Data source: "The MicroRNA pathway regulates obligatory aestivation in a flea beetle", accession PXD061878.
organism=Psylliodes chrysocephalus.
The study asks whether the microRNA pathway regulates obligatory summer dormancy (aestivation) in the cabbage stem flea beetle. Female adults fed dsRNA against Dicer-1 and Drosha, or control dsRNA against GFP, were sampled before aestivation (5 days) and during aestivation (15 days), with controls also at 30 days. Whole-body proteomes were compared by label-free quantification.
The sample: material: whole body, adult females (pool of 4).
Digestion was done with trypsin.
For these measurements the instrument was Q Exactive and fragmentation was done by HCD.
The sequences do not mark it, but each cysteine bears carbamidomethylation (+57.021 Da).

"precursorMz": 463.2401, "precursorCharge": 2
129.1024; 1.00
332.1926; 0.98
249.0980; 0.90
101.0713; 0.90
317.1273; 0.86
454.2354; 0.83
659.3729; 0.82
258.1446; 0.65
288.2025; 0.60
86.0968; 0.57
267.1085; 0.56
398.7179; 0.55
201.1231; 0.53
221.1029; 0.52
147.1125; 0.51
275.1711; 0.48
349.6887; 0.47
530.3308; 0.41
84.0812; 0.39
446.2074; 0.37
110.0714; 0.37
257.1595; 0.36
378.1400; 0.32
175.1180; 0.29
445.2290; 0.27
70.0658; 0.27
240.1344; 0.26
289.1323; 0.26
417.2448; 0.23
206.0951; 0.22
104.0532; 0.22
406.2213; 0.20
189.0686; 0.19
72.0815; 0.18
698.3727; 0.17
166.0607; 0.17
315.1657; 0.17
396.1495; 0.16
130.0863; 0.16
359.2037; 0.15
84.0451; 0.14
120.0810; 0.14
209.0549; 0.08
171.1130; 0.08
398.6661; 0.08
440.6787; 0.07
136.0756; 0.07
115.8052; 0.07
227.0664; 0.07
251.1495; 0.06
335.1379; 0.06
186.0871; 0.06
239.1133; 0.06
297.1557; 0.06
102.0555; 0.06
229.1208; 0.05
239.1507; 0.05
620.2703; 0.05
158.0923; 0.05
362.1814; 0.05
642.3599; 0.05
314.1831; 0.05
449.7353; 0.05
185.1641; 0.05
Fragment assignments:
84.05  immonium E-H2O
86.10  immonium L/I
102.06  a1
110.07  immonium H
158.09  y1-NH3
175.12  y1
239.11  a2
249.10  b2-H2O
267.11  b2
288.20  y2
378.14  b3-H2O
396.15  b3
398.72  y6(2+)
417.24  y3
454.24  precursor-H2O(2+)
530.33  y4
620.27  b5-H2O
659.37  y5
What it could be:
#1 EHELELR (confident)
Precursor error: -0.9 ppm
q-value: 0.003
Protein match: MICOS complex subunit MIC60 (PSYICH_LOCUS14393, A0A9P0D8Y2)
Precursor neutral mass: 924.466 Da
Order not shown by the fragments: none